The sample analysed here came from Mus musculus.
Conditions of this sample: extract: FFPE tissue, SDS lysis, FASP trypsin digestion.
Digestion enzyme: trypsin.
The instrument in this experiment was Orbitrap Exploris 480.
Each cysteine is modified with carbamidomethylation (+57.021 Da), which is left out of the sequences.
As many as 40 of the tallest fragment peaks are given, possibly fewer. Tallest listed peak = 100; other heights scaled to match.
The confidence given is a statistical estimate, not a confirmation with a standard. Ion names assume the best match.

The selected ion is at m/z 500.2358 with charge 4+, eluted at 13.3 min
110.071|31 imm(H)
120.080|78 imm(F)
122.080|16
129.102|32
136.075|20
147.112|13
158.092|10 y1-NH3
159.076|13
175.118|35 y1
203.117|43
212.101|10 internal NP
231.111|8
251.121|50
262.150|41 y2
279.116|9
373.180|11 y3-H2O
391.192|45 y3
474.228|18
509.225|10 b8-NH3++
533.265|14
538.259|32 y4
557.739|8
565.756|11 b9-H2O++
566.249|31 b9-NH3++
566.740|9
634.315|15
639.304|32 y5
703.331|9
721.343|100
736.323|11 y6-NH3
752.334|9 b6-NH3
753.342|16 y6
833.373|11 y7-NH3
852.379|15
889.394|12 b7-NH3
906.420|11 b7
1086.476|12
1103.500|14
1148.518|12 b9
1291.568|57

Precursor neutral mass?
A neutral mass of 1996.914 Da follows from (m/z − 1.00728) × 4.

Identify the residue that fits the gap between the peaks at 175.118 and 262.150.
Gap: 87.032 | Match: serine (S) | Residue mass: 87.032

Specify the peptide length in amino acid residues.
Residues: 16.

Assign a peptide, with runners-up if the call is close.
{"QFEHLNHQNPNTFESR": "99%"}

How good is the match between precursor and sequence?
From the calculated m/z, 500.2358, an error of +0.1 ppm follows.

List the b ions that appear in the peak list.
b7 and b9.